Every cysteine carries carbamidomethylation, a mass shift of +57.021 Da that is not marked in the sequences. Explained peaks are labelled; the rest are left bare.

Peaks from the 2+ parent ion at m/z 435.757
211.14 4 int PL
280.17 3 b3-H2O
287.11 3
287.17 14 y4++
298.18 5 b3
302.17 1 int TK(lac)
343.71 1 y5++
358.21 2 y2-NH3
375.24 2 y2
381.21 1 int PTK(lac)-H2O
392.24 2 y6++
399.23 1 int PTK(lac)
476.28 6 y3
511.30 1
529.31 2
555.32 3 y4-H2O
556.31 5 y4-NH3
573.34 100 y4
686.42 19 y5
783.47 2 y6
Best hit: SPLPTK(lac)R, 90%
Chemical formula: C38H67N11O12; Theoretical neutral mass: 869.4971 Da; Intensity explained: 97%; Cleavages seen: 5 of 6

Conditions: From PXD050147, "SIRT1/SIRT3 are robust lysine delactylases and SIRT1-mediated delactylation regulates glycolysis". The biological source of the sample is Homo sapiens. Conditions of this sample: strain: HepG2; material: cells; health: hepatoblastoma; genotype: SIRT1 knockout; extract: lysine lactylation peptide enrichment (pan anti-Kla). Digestion protease: trypsin. Acquisition details: instrument Q Exactive HF, fragmentation HCD.